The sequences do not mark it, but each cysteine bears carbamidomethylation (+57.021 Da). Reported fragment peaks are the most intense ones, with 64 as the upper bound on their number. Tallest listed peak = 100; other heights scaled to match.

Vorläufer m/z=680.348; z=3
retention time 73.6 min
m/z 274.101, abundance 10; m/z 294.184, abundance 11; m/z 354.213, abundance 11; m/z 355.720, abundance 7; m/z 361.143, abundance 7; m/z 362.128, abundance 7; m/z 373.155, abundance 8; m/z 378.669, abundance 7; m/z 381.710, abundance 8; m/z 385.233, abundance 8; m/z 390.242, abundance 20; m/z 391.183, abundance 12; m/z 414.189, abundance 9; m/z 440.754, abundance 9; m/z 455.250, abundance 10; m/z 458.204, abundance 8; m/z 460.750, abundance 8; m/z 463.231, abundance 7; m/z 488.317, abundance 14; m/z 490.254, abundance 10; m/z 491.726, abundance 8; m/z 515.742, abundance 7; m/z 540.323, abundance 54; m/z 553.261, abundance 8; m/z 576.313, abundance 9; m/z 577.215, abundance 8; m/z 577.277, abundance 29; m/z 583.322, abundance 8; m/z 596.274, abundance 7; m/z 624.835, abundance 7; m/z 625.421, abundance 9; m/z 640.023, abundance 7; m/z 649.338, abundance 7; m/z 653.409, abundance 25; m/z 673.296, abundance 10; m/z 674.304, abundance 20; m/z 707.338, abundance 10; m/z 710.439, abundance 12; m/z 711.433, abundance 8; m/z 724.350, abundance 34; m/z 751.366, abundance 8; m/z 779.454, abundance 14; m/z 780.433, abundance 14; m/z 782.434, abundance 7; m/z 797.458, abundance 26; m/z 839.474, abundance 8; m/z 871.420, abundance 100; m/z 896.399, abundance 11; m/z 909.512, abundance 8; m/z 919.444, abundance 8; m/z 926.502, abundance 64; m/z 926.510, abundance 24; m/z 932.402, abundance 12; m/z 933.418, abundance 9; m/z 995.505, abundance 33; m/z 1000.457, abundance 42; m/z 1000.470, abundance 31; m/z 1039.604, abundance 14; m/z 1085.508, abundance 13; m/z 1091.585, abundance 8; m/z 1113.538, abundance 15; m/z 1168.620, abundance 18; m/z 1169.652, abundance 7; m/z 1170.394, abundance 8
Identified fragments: [(391.183, "y3"), (490.254, "y4"), (577.277, "y5"), (724.350, "y6"), (871.420, "y7"), (1000.457, "y8"), (1113.538, "y9"), (540.323, "b5"), (653.409, "b6"), (710.439, "b7"), (355.720, "b7^2"), (797.458, "b8"), (926.502, "b9"), (1039.604, "b10"), (1168.620, "b11"), (707.338, "y6-NH3"), (491.726, "y8-H2O^2"), (779.454, "b8-H2O"), (780.433, "b8-NH3"), (455.250, "b9-NH3^2"), (576.313, "b11-NH3^2"), (649.338, "b12-H2O^2"), (274.101, "GSE internal")]
Proposed peptide: RVIGNLGSEIEFFSVDEK
Conf.: fairly high
Modifications: none | Formula: C91H143N23O30 | Cleavages seen: 11 of 17 | Source protein: UspA domain protein (Fjoh_3232, A5FEX1) | Organism: Flavobacterium johnsoniae | Order not fixed by the main ion series: R1-N5, D16-K18

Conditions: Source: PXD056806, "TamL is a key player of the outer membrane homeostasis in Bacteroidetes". Sample from Flavobacterium johnsoniae. Experimental condition: medium: CYE medium. Proteins were cut into peptides with trypsin. Instrument = timsTOF Pro.